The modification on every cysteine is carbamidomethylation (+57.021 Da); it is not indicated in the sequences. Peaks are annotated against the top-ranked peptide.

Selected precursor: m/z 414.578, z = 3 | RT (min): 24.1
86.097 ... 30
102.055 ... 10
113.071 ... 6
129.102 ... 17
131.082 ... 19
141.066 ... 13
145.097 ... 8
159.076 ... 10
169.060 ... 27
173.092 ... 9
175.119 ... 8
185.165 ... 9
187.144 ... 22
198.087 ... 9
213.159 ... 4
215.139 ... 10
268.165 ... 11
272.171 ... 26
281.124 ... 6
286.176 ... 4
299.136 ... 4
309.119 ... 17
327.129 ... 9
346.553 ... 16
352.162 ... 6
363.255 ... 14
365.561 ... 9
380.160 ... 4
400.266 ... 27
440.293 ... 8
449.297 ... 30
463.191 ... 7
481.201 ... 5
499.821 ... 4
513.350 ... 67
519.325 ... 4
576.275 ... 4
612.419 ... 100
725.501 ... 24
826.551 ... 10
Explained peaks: 175.119 [y1]; 272.171 [y2]; 400.266 [y3]; 513.350 [y4]; 612.419 [y5]; 725.501 [y6]; 363.255 [y6²⁺]; 826.551 [y7]; 449.297 [y8²⁺]; 499.821 [y9²⁺]; 440.293 [y8-H2O²⁺]; 519.325 [y10-H2O²⁺]; 169.060 [b2-H2O]; 327.129 [b4-H2O]; 102.055 [a1]; 159.076 [a2]; 145.097 [internal TA-CO]; 173.092 [internal TA]; 185.165 [internal IV-CO]; 187.144 [internal TI-CO]; 213.159 [internal IV]; 215.139 [internal TI]; 268.165 [internal ATI-H2O]; 286.176 [internal ATI]; 86.097 [L/I immonium]
Shortlist:
  EGGTATIVLKPR	almost certain, 99%
PTMs: none | Molecular formula: C54H96N16O17 | Intensity explained: 77% | Bond coverage: 9 of 11 | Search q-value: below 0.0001 | Protein: Uncharacterized protein (SMACR_04326, A0A8S8ZY66) | Position in protein: 434-445 | Residues whose order the peaks leave open: E1-G3

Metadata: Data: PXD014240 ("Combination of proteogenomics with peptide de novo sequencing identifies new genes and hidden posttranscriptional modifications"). Species: Sordaria macrospora. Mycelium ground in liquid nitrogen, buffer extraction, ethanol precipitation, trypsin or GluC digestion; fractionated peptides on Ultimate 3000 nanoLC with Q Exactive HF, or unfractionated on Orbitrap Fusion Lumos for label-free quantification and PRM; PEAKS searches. Conditions of this sample: strain: R19027 (wild type); genotype: wild type; genome: PRJNA391581; material: mycelium; time: 7 days; medium: BMM liquid medium; method: trypsin digestion, pH 8. Digestion protease: trypsin.